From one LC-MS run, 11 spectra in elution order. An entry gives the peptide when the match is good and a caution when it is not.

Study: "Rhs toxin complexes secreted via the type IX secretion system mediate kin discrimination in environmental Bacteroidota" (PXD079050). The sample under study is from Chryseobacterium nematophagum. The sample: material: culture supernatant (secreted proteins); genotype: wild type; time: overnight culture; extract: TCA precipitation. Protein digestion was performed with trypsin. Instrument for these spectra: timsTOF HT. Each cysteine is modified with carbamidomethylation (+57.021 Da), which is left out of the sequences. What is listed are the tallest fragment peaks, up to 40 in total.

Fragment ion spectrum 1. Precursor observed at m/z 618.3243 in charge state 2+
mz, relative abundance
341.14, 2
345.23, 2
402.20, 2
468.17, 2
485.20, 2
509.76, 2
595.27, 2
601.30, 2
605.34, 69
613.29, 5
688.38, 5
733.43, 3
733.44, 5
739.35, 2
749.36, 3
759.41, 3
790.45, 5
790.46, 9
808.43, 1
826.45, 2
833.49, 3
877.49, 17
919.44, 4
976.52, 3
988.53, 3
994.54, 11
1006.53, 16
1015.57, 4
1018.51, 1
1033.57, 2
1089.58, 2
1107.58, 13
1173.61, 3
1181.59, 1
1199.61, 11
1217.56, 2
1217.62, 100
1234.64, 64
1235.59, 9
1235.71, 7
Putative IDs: {"QTESGKPYIGR": "99%"}
Formula: C53H86N16O18
Observed mass: 1234.634 Da
Matched peaks: y_5 = 605.34, y_8 = 877.49, y_9 = 1006.53, y_10 = 1107.58, y_7 = 790.46, b_6-18 = 613.29, y_6 = 733.44, y_10-18 = 1089.58, b_5-18 = 485.20, b_3-18 = 341.14, y_3 = 345.23

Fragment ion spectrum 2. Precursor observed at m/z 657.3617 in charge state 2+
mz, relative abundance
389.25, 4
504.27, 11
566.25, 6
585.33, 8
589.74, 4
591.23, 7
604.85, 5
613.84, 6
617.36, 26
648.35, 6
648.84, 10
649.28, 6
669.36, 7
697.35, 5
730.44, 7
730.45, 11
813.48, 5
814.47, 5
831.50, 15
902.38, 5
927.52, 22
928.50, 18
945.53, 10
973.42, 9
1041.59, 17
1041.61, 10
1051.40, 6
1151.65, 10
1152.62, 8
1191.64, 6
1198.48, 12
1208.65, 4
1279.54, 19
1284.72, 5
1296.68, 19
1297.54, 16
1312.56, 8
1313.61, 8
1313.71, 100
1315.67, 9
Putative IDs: {"SGQIN(-nh3)TIIDNKK": "55%", "SGQ(-nh3)INTIIDNKK": "15%", "none of these": "30%"}
Observed mass: 1312.709 Da
Matched peaks under the best match: precursor = 1313.71, y_5 = 617.36, y_8 = 928.50, y_9 = 1041.59, y_7 = 831.50, y_4 = 504.27, y_6 = 730.45, y_10-18 = 1151.65, precursor-17^2 = 648.84, y_10^2 = 585.33, y_10-17 = 1152.62, b_6-18 = 566.25, y_11^2 = 613.84, precursor-18^2 = 648.35, b_7 = 697.35, y_7-17 = 814.47, y_7-18 = 813.48, y_3 = 389.25, y_11-18 = 1208.65

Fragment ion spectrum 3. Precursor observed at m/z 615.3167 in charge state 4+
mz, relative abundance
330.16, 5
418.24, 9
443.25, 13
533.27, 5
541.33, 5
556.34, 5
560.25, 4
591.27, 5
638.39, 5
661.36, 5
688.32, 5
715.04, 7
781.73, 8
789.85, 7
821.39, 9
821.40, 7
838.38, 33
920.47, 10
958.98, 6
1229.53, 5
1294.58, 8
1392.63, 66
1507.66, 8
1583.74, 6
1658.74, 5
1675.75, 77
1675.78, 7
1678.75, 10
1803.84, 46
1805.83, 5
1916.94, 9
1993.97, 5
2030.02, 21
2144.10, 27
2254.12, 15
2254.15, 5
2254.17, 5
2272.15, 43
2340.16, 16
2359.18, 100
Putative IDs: {"VSQLLIKPADPNCTVCKDDRK isolated at M+1": "65%", "VSQ(deam)LLIKPADPNCTVCKDDRK": "20%", "none of these": "15%"}
Observed mass: 2457.238 Da (M+1 peak)
Matched peaks under the best match: y_14 = 1675.75, y_11 = 1392.63, y_15 = 1803.84, y_14^2 = 838.38, y_17 = 2030.02, y_20-18 = 2340.16, y_19-17 = 2254.12, y_7 = 920.47, y_16 = 1916.94, y_6 = 821.39, y_3 = 418.24, y_12 = 1507.66, y_13^2 = 789.85, y_18^3 = 715.04, y_16^2 = 958.98, y_4 = 533.27, b_5 = 541.33, y_9^2 = 591.27, y_11-17^2 = 688.32, y_5 = 661.36, y_14-17 = 1658.74

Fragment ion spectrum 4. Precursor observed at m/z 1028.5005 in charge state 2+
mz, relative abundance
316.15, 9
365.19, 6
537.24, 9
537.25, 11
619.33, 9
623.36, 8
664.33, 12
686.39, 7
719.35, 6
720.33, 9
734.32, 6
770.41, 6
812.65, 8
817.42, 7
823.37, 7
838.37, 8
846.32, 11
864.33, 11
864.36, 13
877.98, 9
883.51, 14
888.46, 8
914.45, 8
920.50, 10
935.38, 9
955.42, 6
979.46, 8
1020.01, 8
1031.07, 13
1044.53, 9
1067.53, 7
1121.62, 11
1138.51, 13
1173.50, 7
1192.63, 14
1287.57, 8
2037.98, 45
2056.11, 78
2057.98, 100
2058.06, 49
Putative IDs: {"VPLAGNAFITHAPDN(deam)CTEK": "85%", "none of these": "15%"}
Formula: C89H138N24O30S
Observed mass: 2054.986 Da
Matched peaks: b_12 = 1192.63, b_9 = 883.51, y_7 = 864.33, y_7-18 = 846.32, b_11 = 1121.62, y_4 = 537.24, y_8 = 935.38, b_7 = 623.36, y_15^2 = 838.37, y_10 = 1173.50, b_8 = 770.41, b_18^2 = 955.42

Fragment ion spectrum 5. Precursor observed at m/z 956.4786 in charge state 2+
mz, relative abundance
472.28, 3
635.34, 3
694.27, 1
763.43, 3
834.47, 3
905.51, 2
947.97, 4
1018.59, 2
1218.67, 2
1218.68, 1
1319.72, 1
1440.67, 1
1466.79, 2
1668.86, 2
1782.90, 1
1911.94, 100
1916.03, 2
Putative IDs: {"ENSN(deam)FTAELAAKYPDIK": "80%", "EN(deam)SNFTAELAAKYPDIK": "15%"}
Observed mass: 1910.943 Da
Matched peaks under the best match: precursor = 1911.94, precursor-17^2 = 947.97, y_4 = 472.28, y_5 = 635.34, y_7 = 834.47, y_6 = 763.43, y_8 = 905.51, y_13 = 1466.79, y_11 = 1218.67, y_15 = 1668.86, y_9 = 1018.59, y_12 = 1319.72, b_6 = 694.27, y_16 = 1782.90, b_13 = 1440.67

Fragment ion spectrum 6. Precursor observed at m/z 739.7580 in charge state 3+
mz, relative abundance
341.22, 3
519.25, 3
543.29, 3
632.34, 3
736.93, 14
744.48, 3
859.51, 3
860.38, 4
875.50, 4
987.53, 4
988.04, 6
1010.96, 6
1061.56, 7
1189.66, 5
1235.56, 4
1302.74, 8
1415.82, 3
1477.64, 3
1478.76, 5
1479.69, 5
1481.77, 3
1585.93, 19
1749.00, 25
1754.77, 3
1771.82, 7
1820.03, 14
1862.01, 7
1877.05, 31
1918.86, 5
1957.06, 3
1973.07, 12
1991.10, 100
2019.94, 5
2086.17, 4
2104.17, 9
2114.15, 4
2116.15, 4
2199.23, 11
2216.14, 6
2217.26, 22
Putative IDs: {"LINGAYIGILKSN(deam)DQTIVRK": "95%"}
Formula: C99H169N27O30
Observed mass: 2216.252 Da
Matched peaks: y_18 = 1991.10, y_17 = 1877.05, y_15 = 1749.00, precursor = 2217.26, y_14 = 1585.93, y_13^2 = 736.93, y_16 = 1820.03, y_18-18 = 1973.07, y_19 = 2104.17, y_11 = 1302.74, y_9 = 1061.56, y_18-17^2 13C = 988.04, y_10 = 1189.66, y_19-18 = 2086.17, y_18-17^2 = 987.53, b_3 = 341.22, y_6 = 744.48, y_7 = 859.51, y_12 = 1415.82, b_6 = 632.34

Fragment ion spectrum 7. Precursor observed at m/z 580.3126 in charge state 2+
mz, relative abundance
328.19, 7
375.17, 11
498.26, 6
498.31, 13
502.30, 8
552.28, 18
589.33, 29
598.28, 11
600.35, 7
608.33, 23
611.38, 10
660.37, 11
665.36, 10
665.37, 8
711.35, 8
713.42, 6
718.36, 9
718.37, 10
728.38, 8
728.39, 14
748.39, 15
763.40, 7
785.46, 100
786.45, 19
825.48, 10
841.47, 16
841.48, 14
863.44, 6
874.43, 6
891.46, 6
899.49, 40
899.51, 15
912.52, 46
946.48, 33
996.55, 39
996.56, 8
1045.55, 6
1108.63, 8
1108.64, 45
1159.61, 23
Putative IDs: {"YPNPVSDVLR": "99%"}
Formula: C52H82N14O16
Observed mass: 1158.611 Da
Matched peaks: y_7 = 785.46, y_8 = 899.49, y_9 = 996.55, y_5 = 589.33, b_3 = 375.17, y_4 = 502.30, int. DVL = 328.19

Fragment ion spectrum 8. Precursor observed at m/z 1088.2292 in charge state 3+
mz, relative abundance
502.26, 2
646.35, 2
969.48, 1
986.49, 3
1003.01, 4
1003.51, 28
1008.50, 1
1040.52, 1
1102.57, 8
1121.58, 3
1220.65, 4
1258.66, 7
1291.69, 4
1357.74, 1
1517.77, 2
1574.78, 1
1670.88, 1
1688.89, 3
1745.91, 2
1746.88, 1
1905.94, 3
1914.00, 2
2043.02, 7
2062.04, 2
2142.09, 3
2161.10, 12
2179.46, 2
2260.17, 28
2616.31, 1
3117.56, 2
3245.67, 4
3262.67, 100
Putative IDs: {"YASTNEKTLIVAPQTAGCVGVVPMQCLQVK": "90%"}
Formula: C141H236N38O44S3
Observed mass: 3261.666 Da
Matched peaks: precursor = 3262.67, y_8 = 1003.51, b_22 = 2260.17, b_21 = 2161.10, y_9 = 1102.57, y_11 = 1258.66, y_19 = 2043.02, b_11 = 1220.65, b_12 = 1291.69, b_19^2 = 1003.01, b_18 = 1905.94, b_10 = 1121.58, y_18^2 = 986.49, y_20 = 2142.09, b_16 = 1688.89, b_20 = 2062.04, y_13 = 1517.77, y_8^2 = 502.26, b_17 = 1745.91, b_12^2 = 646.35, y_14 = 1574.78, b_9 = 1008.50, y_12 = 1357.74, y_16 = 1746.88, b_16-18 = 1670.88, b_25 = 2616.31

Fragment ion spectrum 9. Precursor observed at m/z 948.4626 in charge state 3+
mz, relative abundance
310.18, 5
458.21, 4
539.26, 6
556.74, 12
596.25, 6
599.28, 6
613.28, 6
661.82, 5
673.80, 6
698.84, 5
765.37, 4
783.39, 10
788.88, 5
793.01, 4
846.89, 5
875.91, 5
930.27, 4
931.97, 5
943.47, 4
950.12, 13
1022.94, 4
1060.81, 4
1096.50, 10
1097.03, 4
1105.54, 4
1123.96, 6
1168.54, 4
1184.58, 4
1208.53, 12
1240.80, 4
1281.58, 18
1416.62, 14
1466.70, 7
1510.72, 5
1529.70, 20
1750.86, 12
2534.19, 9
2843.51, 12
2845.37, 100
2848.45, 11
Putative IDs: {"LMDYARQ(deam)DVDHALYIDGITINDYK": "75%", "none of these": "25%"}
Observed mass: 2842.366 Da
Matched peaks: b_13 = 1529.70, b_12 = 1416.62, b_10 = 1208.53, y_15 = 1750.86, b_22 = 2534.19, b_10-17^2 = 596.25, b_14^2 = 846.89, y_2 = 310.18

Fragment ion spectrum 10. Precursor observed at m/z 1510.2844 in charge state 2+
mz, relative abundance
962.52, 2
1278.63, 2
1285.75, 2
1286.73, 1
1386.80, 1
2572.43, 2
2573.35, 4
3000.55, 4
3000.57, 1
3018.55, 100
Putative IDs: {"LCATPTVNTFNLNDATPLITTTSNAVLR isolated at M+1": "60%", "none of these": "40%"}
Observed mass: 3018.554 Da (M+1 peak)
Matched peaks: precursor = 3018.55, y_24 = 2573.35, y_12 = 1285.75, y_9 = 962.52, y_13 = 1386.80

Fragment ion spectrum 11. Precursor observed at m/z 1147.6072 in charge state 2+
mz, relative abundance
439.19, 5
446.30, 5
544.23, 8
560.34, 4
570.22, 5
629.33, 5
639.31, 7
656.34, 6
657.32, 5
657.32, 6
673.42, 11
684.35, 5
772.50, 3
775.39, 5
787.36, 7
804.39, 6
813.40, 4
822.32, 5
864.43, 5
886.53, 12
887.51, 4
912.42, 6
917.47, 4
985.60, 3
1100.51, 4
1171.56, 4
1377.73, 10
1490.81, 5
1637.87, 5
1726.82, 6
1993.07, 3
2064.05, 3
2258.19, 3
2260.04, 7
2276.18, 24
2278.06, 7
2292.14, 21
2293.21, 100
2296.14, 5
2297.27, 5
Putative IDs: {"NVSNQ(deam)IFLDNYVNVLNSLVK": "40%", "N(deam)VSNQIFLDNYVNVLNSLVK": "40%", "NVSN(deam)QIFLDNYVNVLNSLVK": "15%"}
Observed mass: 2293.200 Da
Matched peaks under the best match: y_8 = 886.53, y_6 = 673.42, y_12 = 1377.73, b_5 = 544.23, b_7-17 = 787.36, b_6-18 = 639.31, b_6 = 657.32, b_7 = 804.39, y_4 = 446.30, y_13 = 1490.81, y_14 = 1637.87, y_5 = 560.34, b_8 = 917.47, y_18-17 = 2064.05, y_7 = 772.50, y_9 = 985.60